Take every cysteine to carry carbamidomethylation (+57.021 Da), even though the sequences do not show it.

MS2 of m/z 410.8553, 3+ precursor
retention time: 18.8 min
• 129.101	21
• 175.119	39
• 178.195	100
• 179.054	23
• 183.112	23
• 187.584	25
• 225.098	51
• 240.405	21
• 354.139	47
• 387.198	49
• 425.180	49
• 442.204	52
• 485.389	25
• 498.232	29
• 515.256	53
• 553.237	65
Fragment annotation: b5 at 553.237 | y4-CH4SO at 515.256 | b2 at 225.098 | y3-CH4SO at 387.198 | b4 at 425.180 | b3 at 354.139 | y1 at 175.119
Best hit: SHEAQVQEM[Oxidation]R
Probability: 99%
Other contenders: -
PTMs: oxidation on M9; Elemental formula: C48H79N17O19S; Monoisotopic mass: 1229.5459 Da; Mass error: -1.5 ppm; Bond coverage: 5 of 9; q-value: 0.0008; Protein: Myosin-11 (MYH11, P35749); Location: 1189-1198; Order taken from the database: S1-H2, V6-M9

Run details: The sample was taken from Homo sapiens. Experimental condition: material: retinal pigment epithelium, organelle-enriched fraction; clinical group: early AMD (Minnesota Grading System stage 2). Cleaved with trypsin. Spectra from Orbitrap Fusion Lumos.